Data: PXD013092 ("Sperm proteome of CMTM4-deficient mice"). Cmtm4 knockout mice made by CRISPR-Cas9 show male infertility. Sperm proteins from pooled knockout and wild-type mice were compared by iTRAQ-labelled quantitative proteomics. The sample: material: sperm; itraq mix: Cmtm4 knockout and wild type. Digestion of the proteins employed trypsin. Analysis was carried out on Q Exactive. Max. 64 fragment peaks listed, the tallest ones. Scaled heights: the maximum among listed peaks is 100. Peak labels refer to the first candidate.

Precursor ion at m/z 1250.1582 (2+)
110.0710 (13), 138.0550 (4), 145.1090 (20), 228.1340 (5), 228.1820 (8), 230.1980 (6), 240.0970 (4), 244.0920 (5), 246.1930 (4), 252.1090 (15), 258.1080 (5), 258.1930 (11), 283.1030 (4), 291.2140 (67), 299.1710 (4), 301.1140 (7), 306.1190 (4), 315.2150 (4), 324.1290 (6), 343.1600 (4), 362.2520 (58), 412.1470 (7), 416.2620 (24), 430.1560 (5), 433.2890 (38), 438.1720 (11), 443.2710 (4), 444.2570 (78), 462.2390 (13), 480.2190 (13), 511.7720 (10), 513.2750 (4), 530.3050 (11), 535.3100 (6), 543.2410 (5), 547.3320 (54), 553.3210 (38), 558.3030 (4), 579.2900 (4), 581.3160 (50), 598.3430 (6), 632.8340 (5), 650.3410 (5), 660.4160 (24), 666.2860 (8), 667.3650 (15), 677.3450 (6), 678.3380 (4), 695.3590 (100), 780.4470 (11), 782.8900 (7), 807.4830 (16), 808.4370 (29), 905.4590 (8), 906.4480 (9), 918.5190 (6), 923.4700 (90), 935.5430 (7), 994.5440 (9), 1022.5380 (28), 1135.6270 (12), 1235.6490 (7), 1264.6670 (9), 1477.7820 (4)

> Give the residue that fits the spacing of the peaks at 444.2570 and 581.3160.
The gap is 137.0590, which matches histidine (H), residue mass 137.0589.

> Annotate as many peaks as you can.
291.2140 = y1, 362.2520 = y2, 433.2890 = y3, 547.3320 = y4, 660.4160 = y5, 807.4830 = y6, 935.5430 = y7, 1235.6490 = y10, 1477.7820 = y12, 258.1930 = b1, 315.2150 = b2, 444.2570 = b3, 581.3160 = b4, 695.3590 = b5, 808.4370 = b6, 923.4700 = b7, 1022.5380 = b8, 1135.6270 = b9, 1264.6670 = b10, 632.8340 = b10++, 782.8900 = b13++, 530.3050 = y4-NH3, 918.5190 = y7-NH3, 677.3450 = b5-H2O, 678.3380 = b5-NH3, 905.4590 = b7-H2O, 906.4480 = b7-NH3, 230.1980 = a1, 416.2620 = a3, 553.3210 = a4, 667.3650 = a5, 780.4470 = a6, 994.5440 = a8, 228.1340 = int. NI, 240.0970 = int. EQ-H2O, 244.0920 = int. NE, 252.1090 = int. HN, 258.1080 = int. EQ, 283.1030 = int. EGN-H2O, 299.1710 = int. INA, 301.1140 = int. EGN, 306.1190 = int. GEH-H2O, 324.1290 = int. GEH, 343.1600 = int. NID, 430.1560 = int. EGNE, 438.1720 = int. GEHN, 480.2190 = int. HNID, 110.0710 = Imm-H, 145.1090 = tag ion

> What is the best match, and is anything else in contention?
(itraq4)-LGEHNIDVLEGNEQFINAAK(itraq4) 99%

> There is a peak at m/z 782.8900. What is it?
m/z 782.8900 = b13++; the first 13 residues (LGEHNIDVLEGNE), charge 2+.

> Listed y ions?
y1, y2, y3, y4, y5, y6, y7, y10 and y12.